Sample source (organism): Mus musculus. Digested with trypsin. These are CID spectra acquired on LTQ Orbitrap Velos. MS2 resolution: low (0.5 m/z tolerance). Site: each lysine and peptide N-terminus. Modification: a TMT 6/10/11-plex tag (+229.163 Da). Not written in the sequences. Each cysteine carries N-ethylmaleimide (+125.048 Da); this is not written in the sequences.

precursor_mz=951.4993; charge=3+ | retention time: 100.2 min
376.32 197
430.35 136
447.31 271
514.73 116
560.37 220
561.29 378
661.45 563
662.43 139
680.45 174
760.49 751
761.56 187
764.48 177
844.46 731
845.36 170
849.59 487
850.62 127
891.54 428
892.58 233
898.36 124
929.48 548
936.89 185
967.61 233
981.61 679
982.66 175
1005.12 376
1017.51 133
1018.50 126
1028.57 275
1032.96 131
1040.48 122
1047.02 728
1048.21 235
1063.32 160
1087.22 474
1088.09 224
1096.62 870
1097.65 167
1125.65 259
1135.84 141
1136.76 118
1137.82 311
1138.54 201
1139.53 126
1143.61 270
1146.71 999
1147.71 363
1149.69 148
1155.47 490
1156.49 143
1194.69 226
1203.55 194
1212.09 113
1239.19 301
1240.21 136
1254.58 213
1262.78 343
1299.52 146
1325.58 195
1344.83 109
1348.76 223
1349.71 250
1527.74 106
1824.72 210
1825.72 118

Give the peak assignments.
[(376.32, "y1"), (430.35, "b2"), (447.31, "y2"), (514.73, "y7²⁺"), (560.37, "y3"), (561.29, "b3"), (661.45, "y4"), (662.43, "y4+i"), (760.49, "y5"), (761.56, "y5+i"), (764.48, "y11²⁺"), (844.46, "b6"), (845.36, "b6+i"), (849.59, "y13²⁺"), (891.54, "y6"), (892.58, "y6+i"), (981.61, "b16²⁺"), (1005.12, "y16²⁺"), (1028.57, "y7"), (1040.48, "b8"), (1047.02, "b17²⁺"), (1096.62, "b18²⁺"), (1125.65, "y8-H2O"), (1143.61, "y8"), (1146.71, "y19²⁺"), (1155.47, "b9"), (1156.49, "b9+i"), (1194.69, "b20-H2O²⁺"), (1212.09, "y20²⁺"), (1239.19, "b21²⁺"), (1254.58, "b10"), (1262.78, "y21²⁺"), (1325.58, "b11"), (1527.74, "y11"), (1824.72, "b15"), (1825.72, "b15+i")]

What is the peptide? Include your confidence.
VTMPGEPVDVACGVDHMVTLAK [firm]

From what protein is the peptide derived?
RCC1-like G exchanging factor-like protein (Rcc1l, Q9CYF5), residues 437 to 458.

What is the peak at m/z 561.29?
m/z 561.29, ion b3, the first 3 residues (VTM), charge 1+.